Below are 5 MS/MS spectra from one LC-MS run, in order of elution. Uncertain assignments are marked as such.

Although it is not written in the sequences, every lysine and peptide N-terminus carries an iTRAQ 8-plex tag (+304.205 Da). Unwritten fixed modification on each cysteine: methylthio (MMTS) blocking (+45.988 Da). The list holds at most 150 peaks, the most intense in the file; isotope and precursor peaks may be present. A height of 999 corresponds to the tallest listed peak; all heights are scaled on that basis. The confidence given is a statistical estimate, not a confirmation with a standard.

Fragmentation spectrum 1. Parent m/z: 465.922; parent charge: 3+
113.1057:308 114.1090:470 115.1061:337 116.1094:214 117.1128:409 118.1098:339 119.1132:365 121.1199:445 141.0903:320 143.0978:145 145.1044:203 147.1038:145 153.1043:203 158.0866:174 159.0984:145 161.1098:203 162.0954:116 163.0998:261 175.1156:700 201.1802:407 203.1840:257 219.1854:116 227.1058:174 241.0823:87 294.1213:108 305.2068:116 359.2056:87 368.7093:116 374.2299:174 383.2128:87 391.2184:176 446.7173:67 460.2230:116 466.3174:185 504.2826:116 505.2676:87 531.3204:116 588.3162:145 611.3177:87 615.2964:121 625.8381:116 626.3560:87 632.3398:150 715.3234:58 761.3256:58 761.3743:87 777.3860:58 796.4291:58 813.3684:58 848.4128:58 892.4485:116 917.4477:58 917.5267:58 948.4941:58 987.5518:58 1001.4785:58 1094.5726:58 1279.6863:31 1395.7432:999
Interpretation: SRSEQLTDR
Estimated probability: 85%
Modified residues: only the fixed ones
Chemical formula: C49[13C]7H98N19[15N]O21
Share of listed intensity explained: 50%
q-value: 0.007
Marked peaks: 113.1057 -> tag reporter | 114.1090 -> tag reporter | 115.1061 -> tag reporter | 116.1094 -> tag reporter | 117.1128 -> tag reporter | 118.1098 -> tag reporter | 119.1132 -> tag reporter | 121.1199 -> tag reporter | 175.1156 -> y1 | 504.2826 -> y4 | 531.3204 -> b2-NH3 | 611.3177 -> b8++ | 615.2964 -> y5-NH3 | 632.3398 -> y5 | 761.3743 -> y6 | 848.4128 -> y7 | 987.5518 -> b6-H2O | 1395.7432 -> prec

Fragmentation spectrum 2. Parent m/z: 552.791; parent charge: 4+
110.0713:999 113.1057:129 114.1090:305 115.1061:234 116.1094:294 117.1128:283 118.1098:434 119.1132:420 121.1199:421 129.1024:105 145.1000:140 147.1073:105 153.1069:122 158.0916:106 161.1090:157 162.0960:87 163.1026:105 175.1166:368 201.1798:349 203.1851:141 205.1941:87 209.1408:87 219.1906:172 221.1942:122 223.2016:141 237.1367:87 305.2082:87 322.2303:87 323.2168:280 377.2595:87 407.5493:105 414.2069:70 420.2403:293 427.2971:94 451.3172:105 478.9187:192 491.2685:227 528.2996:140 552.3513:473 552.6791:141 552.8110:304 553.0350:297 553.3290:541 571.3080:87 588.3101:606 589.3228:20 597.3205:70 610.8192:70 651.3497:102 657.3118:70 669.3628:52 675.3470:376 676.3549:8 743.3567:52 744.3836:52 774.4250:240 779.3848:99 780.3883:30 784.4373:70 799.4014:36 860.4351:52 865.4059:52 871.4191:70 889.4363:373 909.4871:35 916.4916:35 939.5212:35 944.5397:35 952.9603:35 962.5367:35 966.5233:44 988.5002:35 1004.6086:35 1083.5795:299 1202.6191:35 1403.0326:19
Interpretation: unidentified

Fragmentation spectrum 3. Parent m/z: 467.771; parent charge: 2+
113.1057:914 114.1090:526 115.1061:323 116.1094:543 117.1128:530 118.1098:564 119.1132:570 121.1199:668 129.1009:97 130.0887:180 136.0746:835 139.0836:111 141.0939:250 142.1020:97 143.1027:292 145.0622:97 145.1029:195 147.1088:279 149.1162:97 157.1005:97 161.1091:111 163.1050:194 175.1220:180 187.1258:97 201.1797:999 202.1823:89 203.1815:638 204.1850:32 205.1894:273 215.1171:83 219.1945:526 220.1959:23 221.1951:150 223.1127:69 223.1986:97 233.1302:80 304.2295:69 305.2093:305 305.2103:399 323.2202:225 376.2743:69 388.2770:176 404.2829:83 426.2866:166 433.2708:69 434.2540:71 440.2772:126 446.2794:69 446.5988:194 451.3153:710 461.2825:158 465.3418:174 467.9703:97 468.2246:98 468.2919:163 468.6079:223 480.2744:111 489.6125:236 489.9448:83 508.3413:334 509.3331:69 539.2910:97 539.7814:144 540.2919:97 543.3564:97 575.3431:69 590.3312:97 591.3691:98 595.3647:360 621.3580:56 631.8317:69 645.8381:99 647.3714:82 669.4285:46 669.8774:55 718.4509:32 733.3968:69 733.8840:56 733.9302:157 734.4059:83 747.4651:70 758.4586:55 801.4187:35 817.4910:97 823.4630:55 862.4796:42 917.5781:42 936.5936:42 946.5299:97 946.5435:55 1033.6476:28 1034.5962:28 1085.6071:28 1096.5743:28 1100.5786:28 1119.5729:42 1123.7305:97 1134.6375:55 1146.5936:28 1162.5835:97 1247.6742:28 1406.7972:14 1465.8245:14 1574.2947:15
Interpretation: no confident match

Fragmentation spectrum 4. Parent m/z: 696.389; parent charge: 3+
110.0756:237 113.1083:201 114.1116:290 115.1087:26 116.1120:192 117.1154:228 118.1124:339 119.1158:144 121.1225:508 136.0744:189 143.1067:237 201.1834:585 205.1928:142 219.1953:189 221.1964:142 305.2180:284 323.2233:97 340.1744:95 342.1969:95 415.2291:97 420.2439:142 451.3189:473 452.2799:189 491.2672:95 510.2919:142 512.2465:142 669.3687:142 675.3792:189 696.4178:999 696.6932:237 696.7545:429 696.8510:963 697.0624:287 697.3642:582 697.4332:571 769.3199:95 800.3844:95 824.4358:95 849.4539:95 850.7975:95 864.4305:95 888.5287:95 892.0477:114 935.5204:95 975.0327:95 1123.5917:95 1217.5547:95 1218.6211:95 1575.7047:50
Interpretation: no reliable match

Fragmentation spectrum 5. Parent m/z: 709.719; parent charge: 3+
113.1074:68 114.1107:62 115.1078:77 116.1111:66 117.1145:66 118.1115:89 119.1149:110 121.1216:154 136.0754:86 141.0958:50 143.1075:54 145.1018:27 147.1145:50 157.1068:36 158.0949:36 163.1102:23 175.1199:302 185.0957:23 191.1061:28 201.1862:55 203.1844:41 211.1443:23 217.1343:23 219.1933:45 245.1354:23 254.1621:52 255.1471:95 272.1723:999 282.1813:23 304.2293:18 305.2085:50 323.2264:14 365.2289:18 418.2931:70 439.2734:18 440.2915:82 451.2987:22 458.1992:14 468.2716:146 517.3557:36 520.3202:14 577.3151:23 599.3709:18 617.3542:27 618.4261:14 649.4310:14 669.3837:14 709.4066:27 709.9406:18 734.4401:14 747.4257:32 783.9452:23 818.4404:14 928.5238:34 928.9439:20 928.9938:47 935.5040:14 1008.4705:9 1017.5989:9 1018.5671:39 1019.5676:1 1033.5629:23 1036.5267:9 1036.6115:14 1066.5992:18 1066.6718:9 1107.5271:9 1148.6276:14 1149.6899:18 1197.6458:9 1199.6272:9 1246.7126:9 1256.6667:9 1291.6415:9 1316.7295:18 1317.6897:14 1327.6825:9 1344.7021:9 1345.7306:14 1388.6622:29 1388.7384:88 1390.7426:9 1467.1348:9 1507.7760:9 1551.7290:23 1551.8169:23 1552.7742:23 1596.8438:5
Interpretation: unidentified

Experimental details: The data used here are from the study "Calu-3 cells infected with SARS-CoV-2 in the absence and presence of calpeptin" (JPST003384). Species of origin: Homo sapiens. Sample conditions: strain: Calu-3; material: cells. The peptides come from proteins digested with trypsin. Spectrometer: TripleTOF 5600.